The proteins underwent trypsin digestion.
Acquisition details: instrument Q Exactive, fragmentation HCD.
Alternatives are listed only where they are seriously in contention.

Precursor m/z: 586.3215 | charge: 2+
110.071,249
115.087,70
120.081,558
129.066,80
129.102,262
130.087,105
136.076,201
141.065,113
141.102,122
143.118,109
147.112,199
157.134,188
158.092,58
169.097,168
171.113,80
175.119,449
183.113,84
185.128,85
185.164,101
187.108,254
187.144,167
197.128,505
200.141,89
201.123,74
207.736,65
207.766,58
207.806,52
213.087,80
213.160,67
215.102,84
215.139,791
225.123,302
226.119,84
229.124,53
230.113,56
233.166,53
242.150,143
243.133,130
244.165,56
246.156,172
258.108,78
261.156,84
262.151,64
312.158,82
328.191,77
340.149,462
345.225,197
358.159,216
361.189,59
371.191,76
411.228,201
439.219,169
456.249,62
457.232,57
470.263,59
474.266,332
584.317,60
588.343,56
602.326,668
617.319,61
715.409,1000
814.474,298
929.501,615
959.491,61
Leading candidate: ELDVLQEVAR, confident
Mods: none | Error: +3.4 ppm | Share of listed intensity explained: 61% | Backbone bonds with an ion: 8 of 9 | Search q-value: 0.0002 | Precursor neutral mass: 1170.628 Da
Peak labels: 715.409 y6, 215.139 a2, 602.326 y5, 929.501 y8, 340.149 b3-H2O, 175.119 y1, 474.266 y4, 225.123 b2-H2O, 814.474 y7, 187.108 int. DV-CO, 358.159 b3, 345.225 y3, 246.156 y2, 439.219 b4-H2O, 242.150 int. LQ, 243.133 b2, 143.118 int. VA-CO, 185.164 int. VL-CO, 215.102 int. DV, 171.113 int. VA, 258.108 int. QE, 371.191 int. LQE, 213.160 int. VL, 456.249 y4-H2O, 584.317 y5-H2O, 470.263 int. VLQE, 158.092 y1-NH3, 457.232 b4, 230.113 int. QE-CO